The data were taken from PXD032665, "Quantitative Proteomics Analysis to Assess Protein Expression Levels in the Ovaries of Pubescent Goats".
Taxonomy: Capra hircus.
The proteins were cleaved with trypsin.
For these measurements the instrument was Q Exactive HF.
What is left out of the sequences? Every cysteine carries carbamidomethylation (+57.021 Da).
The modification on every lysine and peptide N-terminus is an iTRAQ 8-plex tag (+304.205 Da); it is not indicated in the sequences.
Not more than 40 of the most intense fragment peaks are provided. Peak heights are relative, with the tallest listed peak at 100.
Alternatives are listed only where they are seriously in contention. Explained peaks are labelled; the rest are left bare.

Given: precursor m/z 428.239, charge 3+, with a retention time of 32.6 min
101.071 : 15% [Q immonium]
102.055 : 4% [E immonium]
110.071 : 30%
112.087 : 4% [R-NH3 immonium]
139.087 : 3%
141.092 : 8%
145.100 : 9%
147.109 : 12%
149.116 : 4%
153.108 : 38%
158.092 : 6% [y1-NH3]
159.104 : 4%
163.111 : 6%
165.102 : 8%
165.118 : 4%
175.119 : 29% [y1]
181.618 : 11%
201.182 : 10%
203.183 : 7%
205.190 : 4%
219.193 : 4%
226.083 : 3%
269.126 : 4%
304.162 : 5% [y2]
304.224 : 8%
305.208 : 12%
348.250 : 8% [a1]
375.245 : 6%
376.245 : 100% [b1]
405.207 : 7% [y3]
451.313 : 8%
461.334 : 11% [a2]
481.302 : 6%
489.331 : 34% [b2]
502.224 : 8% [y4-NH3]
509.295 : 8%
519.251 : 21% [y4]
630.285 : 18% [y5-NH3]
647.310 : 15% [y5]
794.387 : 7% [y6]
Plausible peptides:
1) ALFQNTER [0.99]
PTMs: only the fixed ones
Intensity explained: 57%
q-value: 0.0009
Order not fixed by the main ion series: none